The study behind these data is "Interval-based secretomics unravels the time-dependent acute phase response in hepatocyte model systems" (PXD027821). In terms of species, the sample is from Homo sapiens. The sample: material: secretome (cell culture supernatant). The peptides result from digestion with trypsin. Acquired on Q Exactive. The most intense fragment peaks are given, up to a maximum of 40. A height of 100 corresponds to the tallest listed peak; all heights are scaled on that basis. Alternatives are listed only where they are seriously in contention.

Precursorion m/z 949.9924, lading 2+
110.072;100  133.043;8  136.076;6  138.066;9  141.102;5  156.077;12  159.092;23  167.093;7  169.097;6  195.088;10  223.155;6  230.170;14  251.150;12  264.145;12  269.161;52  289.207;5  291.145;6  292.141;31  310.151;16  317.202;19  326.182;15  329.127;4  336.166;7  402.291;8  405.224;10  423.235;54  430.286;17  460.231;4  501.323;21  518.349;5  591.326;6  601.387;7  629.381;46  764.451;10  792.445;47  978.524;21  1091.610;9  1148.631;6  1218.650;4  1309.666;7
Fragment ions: 110.072 [immonium H], 423.235 [y4], 269.161 [y2], 792.445 [b5], 629.381 [b4], 292.141 [internal PGH], 159.092 [immonium W], 501.323 [b3], 978.524 [b6], 317.202 [b1], 430.286 [b2], 326.182 [y3], 230.170 [intact tag], 251.150 [y2-H2O], 195.088 [internal GH], 405.224 [y4-H2O], 764.451 [a5], 1091.610 [b7], 402.291 [a2], 133.043 [immonium C(cam)], 601.387 [a4], 167.093 [internal GH-CO], 136.076 [immonium Y], 169.097 [internal PA], 1148.631 [b8], 591.326 [y6], 289.207 [a1], 141.102 [internal PA-CO], 329.127 [internal C(+57.02)PA], 460.231 [internal PAPGH]
Assignment: (+229.16)-SIAQYWLGC(+57.02)PAPGHL (99%)
Molecular formula: C85[13C]4H132N21[15N]O22S; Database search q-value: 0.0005; From protein: Vitronectin (VTN, P04004); Residues: 464-478; Organism: Homo sapiens; Precursor neutral mass: 1897.970 Da; Residues whose order the peaks leave open: P10-A11, H14-L15